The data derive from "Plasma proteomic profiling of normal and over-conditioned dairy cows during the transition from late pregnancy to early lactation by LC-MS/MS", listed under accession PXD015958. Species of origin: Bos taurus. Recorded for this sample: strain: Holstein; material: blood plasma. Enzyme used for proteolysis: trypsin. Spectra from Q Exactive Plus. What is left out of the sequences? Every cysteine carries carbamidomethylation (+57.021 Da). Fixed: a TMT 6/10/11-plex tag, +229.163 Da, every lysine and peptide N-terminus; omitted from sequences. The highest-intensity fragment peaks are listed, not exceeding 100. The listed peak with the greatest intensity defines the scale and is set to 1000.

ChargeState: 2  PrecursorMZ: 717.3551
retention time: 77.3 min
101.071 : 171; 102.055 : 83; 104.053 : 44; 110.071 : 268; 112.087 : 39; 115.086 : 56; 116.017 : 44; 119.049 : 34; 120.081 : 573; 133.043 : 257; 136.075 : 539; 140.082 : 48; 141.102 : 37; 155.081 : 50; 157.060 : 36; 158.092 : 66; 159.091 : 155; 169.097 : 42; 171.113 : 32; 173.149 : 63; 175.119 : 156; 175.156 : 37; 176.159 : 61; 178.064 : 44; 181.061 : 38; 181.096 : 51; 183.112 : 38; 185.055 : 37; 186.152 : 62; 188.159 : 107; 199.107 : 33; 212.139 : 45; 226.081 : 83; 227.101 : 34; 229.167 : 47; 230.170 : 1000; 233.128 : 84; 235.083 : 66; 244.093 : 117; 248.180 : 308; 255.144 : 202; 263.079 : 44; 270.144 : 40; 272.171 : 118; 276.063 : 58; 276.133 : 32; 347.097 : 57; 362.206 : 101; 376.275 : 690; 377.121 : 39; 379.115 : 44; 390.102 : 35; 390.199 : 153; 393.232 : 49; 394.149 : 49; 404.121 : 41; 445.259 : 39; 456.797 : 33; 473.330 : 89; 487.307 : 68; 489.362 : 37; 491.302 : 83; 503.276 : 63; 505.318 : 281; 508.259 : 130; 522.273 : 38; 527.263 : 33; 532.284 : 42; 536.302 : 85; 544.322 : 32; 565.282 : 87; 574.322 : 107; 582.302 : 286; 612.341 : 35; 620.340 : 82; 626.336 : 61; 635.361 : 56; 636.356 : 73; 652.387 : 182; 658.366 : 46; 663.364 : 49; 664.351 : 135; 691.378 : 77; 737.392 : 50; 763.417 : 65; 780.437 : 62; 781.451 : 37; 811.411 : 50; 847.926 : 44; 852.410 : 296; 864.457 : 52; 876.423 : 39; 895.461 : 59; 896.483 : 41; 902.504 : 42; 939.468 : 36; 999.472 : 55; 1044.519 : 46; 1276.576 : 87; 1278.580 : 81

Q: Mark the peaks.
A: 175.119 [y1 +R] | 272.171 [y2 +P] | 582.302 [y4 +FY] | 1044.519 [y8] | 390.199 [b1 +C] | 574.322 [b3 +LA] | 737.392 [b4 +Y] | 852.410 [b5 +D] | 999.472 [b6 +F] | 158.092 [y1-NH3] | 255.144 [y2-NH3] | 565.282 [y4-NH3] | 362.206 [a1] | 112.087 [imm R-NH3] | 120.081 [imm F] | 133.043 [imm C(cam)] | 136.075 [imm Y] | 230.170 [whole tag]

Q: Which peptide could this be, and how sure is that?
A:
1. CLAYDFYPR - almost certain, 99%

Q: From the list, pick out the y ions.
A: y1, y2, y4 and y8.

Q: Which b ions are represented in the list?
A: b1, b3, b4, b5 and b6.

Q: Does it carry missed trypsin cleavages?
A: None present.